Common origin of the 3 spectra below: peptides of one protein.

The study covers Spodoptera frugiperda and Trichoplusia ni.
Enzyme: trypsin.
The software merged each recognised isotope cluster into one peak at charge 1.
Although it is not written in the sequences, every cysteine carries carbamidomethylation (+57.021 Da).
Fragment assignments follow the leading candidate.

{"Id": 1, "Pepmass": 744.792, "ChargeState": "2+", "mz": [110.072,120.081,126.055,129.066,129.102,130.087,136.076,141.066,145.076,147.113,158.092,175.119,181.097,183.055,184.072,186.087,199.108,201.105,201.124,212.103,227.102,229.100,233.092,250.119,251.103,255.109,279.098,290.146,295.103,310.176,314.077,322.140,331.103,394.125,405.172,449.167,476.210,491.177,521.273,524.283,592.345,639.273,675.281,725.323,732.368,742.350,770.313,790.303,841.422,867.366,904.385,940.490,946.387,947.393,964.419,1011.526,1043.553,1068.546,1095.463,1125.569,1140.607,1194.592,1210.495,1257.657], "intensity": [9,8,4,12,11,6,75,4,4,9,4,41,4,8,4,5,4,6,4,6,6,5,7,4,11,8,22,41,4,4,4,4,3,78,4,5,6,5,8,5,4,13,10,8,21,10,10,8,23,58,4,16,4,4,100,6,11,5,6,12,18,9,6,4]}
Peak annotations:
mz,ion
175.119,y(1)
290.146,y(2)
405.172,y(3)
476.210,y(4)
639.273,y(5)
770.313,y(6)
867.366,y(7)
964.419,y(8)
1095.463,y(9)
1210.495,y(10)
279.098,b(2)
394.125,b(3)
158.092,y(1)-NH3
947.393,y(8)-NH3
251.103,a(2)
201.105,internal MP-CO
229.100,internal MP
675.281,internal PPMYAD
136.076,Y immonium
Interpretation: YDDMPPMYADDR (very strong, 99%)

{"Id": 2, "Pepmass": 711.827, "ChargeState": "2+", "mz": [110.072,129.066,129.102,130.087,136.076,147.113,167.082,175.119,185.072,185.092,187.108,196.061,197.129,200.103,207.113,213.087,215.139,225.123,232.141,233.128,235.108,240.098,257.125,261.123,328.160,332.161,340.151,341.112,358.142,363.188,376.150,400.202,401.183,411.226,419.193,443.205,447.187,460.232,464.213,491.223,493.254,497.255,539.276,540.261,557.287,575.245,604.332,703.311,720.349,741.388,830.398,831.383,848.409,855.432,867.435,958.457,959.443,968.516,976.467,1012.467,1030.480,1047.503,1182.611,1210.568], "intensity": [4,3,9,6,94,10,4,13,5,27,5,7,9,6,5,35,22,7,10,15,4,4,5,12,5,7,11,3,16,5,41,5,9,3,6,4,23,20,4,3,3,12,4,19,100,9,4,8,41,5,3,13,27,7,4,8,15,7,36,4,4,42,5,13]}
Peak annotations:
mz,ion
175.119,y(1)
232.141,y(2)
460.232,y(4)
557.287,y(5)
720.349,y(6)
848.409,y(7)
976.467,y(8)
1047.503,y(9)
1210.568,y(10)
213.087,b(2)
376.150,b(3)
447.187,b(4)
575.245,b(5)
703.311,b(6)
443.205,y(4)-NH3
540.261,y(5)-NH3
831.383,y(7)-NH3
959.443,y(8)-NH3
1030.480,y(9)-NH3
358.142,b(3)-H2O
185.092,a(2)
419.193,a(4)
200.103,internal AQ
207.113,internal YA-CO
233.128,internal PY-CO
235.108,internal YA
257.125,internal QQ
261.123,internal PY
328.160,internal AQQ
332.161,internal PYA
491.223,internal YAQQ
136.076,Y immonium
Interpretation: DPYAQQYPPMGR (very strong, 99%)

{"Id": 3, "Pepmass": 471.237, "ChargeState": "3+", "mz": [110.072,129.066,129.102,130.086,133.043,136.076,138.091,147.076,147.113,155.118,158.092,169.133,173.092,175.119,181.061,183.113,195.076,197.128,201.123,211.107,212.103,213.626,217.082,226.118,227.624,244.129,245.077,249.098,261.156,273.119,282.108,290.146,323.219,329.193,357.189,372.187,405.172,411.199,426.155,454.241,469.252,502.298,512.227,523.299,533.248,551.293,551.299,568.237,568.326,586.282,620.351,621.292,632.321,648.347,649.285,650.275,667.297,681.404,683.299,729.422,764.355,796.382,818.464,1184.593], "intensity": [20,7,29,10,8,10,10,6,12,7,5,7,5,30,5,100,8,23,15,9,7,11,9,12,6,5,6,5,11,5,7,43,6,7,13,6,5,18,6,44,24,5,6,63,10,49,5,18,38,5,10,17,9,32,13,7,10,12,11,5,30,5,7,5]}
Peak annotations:
mz,ion
175.119,y(1)
290.146,y(2)
405.172,y(3)
568.237,y(4)
667.297,y(5)
764.355,y(6)
357.189,b(3)
454.241,b(4)
227.624,b(4)^2
551.293,b(5)
648.347,b(6)
158.092,y(1)-NH3
273.119,y(2)-NH3
650.275,y(5)-NH3
173.092,a(2)
329.193,a(3)
523.299,a(5)
620.351,a(6)
136.076,Y immonium
Interpretation: AERPPPPVYDDR (very strong, 99%)

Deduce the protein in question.
RNA-binding protein 4.1 isoform X1 (LOC118275408, A0A2H1V535, Spodoptera frugiperda).

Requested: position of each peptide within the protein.
AERPPPPVYDDR (148-159), YDDMPPMYADDR (195-206), DPYAQQYPPMGR (266-277).

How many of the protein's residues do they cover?
36 of 296 residues covered (12%).